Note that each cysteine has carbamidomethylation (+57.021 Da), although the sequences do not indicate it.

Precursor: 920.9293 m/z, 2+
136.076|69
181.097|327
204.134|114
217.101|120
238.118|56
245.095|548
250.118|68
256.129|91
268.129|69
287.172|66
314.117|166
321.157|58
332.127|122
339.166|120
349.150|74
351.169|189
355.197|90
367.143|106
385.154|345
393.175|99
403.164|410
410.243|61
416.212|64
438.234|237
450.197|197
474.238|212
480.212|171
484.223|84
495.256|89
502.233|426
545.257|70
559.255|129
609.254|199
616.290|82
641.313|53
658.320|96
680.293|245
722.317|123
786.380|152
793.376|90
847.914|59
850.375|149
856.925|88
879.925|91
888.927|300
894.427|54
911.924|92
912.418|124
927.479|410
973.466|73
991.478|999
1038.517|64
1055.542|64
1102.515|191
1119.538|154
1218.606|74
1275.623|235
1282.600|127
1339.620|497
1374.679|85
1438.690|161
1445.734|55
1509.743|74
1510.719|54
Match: M(ox)PSAVGYQPTLAEEM(ox)GK, 0.99
Mods: oxidation on M1 and oxidation on M15
Chemical formula: C78H125N19O28S2
Precursor error: +3.1 ppm
Intensity explained: 89%
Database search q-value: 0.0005
Measured neutral mass: 1839.844 Da
Residues whose order the peaks leave open: M1-P2, G16-K17
Ions assigned: Y immonium = 136.076, b2-CH4SO = 181.097, y2 = 204.134, a2 = 217.101, int. PSA-H2O = 238.118, b2 = 245.095, int. PSA = 256.129, b3-CH4SO = 268.129, y3-CH4SO = 287.172, b3-H2O = 314.117, b3 = 332.127, b4-CH4SO = 339.166, int. GYQ = 349.150, y3 = 351.169, int. PSAV = 355.197, b4-H2O = 385.154, b4 = 403.164, y4-CH4SO = 416.212, b5-CH4SO = 438.234, a5 = 474.238, y4 = 480.212, b5-H2O = 484.223, b6-CH4SO = 495.256, b5 = 502.233, y5-CH4SO = 545.257, b6 = 559.255, y5 = 609.254, y6-CH4SO = 616.290, int. PTLAEE = 641.313, b7-CH4SO = 658.320, y6 = 680.293, b7 = 722.317, b8-CH4SO = 786.380, y7 = 793.376, b8 = 850.375, p-CH4SO++ = 888.927, y8 = 894.427, p-H2O++ = 911.924, p-NH3++ = 912.418, y9-CH4SO = 927.479, y9-H2O = 973.466, y9 = 991.478, y10-CH4SO = 1055.542, y10-NH3 = 1102.515, y10 = 1119.538, y11-CH4SO = 1218.606, y12-CH4SO = 1275.623, y11 = 1282.600, y12 = 1339.620, y13 = 1438.690, y14-CH4SO = 1445.734

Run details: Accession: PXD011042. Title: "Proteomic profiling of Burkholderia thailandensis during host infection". The study covers Homo sapiens and Burkholderia thailandensis. Recorded for this sample: extract: total lysate (input); fraction: gel band 9. Proteins were proteolysed with trypsin. Spectra from Q Exactive.